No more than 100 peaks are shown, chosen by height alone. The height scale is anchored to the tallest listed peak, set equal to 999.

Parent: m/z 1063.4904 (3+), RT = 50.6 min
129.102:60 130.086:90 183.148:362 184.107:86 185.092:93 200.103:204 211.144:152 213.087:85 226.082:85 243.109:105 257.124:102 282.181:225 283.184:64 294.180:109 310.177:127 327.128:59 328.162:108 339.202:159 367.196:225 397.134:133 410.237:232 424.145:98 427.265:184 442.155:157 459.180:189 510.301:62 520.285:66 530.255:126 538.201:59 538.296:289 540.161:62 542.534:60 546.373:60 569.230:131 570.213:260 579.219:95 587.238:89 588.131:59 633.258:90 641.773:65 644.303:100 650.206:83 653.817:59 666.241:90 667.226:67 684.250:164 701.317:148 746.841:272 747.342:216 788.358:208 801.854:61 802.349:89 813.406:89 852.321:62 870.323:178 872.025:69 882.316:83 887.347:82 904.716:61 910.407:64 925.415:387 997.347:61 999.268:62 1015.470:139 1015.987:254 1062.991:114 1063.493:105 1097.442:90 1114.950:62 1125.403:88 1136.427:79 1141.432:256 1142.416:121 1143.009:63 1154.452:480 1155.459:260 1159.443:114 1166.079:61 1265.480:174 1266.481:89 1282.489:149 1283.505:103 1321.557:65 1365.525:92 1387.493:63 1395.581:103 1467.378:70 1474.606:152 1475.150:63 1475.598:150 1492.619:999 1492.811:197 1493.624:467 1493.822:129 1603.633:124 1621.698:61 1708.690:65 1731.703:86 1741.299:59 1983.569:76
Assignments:
129.102  y1-H2O
130.086  y1-NH3
213.087  b2-NH3
243.109  QGG internal
257.124  y4-NH3 2+
282.181  PIA internal
283.184  PIA internal M+1
310.177  y2
327.128  b3-NH3
328.162  AQQ internal
339.202  QPI internal
367.196  y3
410.237  QPIA internal
442.155  b4-NH3
459.180  b4
530.255  y4
538.296  PIAQQ internal
569.230  b5-H2O
570.213  b5-NH3
587.238  b5
633.258  y12-NH3 2+
641.773  y12 2+
644.303  y5
684.250  b6-NH3
701.317  y6
746.841  y14 2+
747.342  y14 2+ M+1
788.358  y7
801.854  y15-H2O 2+
802.349  y15-NH3 2+
870.323  b7-NH3
887.347  b7
910.407  y17 2+
925.415  y8
1015.470  y19 2+
1097.442  y10
1143.009  y22-NH3 2+
1321.557  b25-NH3 2+
Best match: QTNN[Deamidated]QNWGSQPIAQQPLQGGDHSGNYGYK - weak or QTN[Deamidated]NQNWGSQPIAQQPLQGGDHSGNYGYK - weak or Q[Deamidated]TNNQNWGSQPIAQQPLQGGDHSGNYGYK - very weak
From protein: Heterogeneous nuclear ribonucleoprotein Q (SYNCRIP, O60506)
Position in protein: 579-607

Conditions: The sample was taken from Homo sapiens. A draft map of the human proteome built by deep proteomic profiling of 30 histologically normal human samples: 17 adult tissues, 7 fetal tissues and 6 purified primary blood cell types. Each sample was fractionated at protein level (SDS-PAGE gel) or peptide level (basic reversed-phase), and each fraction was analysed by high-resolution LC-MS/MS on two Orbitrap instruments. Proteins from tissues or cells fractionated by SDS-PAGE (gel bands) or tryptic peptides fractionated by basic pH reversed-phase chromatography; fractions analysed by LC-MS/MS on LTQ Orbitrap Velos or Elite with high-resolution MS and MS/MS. Sample conditions: clinical group: histologically normal; time: adult; material: ovary; extract: basic reversed-phase peptide fractionation; method: basic reversed-phase fractionation, LTQ Orbitrap Elite; fraction: 05. Protease: trypsin. Fragmented by HCD.